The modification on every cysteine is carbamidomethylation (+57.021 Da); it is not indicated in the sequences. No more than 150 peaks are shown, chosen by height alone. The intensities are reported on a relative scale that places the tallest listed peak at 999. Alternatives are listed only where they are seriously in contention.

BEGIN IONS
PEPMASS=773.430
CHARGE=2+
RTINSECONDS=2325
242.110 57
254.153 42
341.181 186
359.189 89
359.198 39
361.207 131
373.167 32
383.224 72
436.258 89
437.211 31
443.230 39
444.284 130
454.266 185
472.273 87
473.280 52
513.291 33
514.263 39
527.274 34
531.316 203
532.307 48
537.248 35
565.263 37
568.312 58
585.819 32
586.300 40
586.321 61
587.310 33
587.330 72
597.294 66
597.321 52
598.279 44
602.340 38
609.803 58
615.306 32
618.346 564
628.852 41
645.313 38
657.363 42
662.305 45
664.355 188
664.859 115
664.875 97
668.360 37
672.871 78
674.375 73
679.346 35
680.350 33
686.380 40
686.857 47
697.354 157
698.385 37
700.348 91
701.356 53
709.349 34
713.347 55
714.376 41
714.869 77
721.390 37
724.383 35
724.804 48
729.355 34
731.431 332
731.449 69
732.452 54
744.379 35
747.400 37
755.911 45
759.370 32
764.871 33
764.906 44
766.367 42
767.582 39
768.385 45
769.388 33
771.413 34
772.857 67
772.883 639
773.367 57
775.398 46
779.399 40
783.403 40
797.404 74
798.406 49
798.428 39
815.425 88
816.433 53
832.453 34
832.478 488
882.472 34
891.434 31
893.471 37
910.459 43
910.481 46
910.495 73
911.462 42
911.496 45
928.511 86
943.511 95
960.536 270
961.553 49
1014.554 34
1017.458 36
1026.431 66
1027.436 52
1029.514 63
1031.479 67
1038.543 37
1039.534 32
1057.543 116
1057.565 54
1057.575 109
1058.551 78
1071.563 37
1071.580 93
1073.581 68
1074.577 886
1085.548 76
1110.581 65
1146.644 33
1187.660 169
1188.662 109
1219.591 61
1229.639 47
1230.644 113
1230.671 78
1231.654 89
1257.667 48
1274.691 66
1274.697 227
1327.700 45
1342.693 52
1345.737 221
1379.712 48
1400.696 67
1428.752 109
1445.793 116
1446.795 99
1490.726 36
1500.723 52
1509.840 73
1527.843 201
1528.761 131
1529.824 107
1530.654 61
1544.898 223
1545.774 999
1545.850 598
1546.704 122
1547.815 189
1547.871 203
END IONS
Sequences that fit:
1. VTASINQTISGIDVK (confidence 0.99)
Molecular formula: C66H116N18O24
Theoretical neutral mass: 1544.8410 Da
Explained intensity: 45%
Cleavages seen: 10 of 14
Source protein: DUF4402 domain-containing protein (D1632_18090, A0A3M7L9S3)
Position in protein: 87-101
Species: Chryseobacterium nematophagum
Observed mass: 1544.845 Da
Order taken from the database: V1-T2, G11-I12, D13-K15
Assignments: 254.15 b3-H2O | 341.18 b4-H2O | 359.19 b4 | 361.21 y3 | 444.28 a5 | 454.27 b5-H2O | 472.27 b5 | 473.28 b5 M+1 | 531.32 y5 | 568.31 b6-H2O | 585.82 y11-NH3 2+ | 586.32 b6 | 618.35 y6 | 628.85 y12-H2O 2+ | 664.36 y13-H2O 2+ | 664.86 y13-H2O 2+ M+1 | 686.38 a7 | 697.35 b7-NH3 | 714.38 b7 | 731.43 y7 | 764.91 precursor-NH3 2+ | 797.40 b8-H2O | 798.41 b8-H2O M+1 | 815.43 b8 | 816.43 b8 M+1 | 832.48 y8 | 910.50 b9-H2O | 911.50 b9-H2O M+1 | 928.51 b9 | 943.51 y9-NH3 | 960.54 y9 | 1057.54 y10-NH3 | 1058.55 y10-NH3 M+1 | 1074.58 y10 | 1187.66 y11 | 1188.66 y11 M+1 | 1257.67 y12-NH3 | 1274.70 y12 | 1345.74 y13 | 1428.75 y14-H2O | 1545.85 precursor

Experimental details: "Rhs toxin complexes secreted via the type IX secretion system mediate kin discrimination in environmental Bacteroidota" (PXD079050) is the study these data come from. The sample material stems from Chryseobacterium nematophagum. The study asks how Rhs toxin complexes (RtnA, RtnB, RtnC) of Chryseobacterium nematophagum are secreted and whether secretion depends on the type IX secretion system. Culture supernatant proteins (secretomes) from wild type and a T9SS mutant were compared by label-free proteomics, three replicates each. The sample: material: culture supernatant (secreted proteins); time: overnight culture; extract: TCA precipitation. The enzyme used for digestion was trypsin. Data acquired on timsTOF HT.